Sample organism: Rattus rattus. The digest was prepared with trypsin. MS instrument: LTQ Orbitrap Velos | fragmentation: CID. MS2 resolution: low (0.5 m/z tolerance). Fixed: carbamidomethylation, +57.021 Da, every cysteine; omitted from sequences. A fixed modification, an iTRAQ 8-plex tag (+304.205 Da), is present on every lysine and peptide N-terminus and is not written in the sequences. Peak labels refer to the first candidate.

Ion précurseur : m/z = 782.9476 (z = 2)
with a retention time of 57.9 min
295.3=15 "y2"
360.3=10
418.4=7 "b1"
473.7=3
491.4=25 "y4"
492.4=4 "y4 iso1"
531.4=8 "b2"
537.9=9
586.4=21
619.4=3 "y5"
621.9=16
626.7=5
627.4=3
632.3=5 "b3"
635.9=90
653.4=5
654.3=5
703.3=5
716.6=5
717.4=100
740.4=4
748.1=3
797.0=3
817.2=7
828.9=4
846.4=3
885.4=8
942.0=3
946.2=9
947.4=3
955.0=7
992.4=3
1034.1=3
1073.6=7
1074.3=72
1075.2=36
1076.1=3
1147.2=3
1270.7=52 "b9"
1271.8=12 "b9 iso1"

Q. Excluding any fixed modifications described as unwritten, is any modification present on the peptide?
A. No, none to report.

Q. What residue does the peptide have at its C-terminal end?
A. That is leucine or isoleucine (L/I).

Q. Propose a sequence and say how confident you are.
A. LLTGQEQPVYL
Estimated probability: 0.99

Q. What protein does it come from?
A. Amyloid-beta A4 precursor protein-binding family A member 3 (Apba3, O70248, Rattus norvegicus), residues 559 to 569.

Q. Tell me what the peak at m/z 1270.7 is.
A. m/z 1270.7 is identified as b9, representing the first 9 residues (LLTGQEQPV), charge 1+.

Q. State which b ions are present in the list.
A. b1, b2, b3 and b9.

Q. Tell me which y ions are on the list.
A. y2, y4 and y5.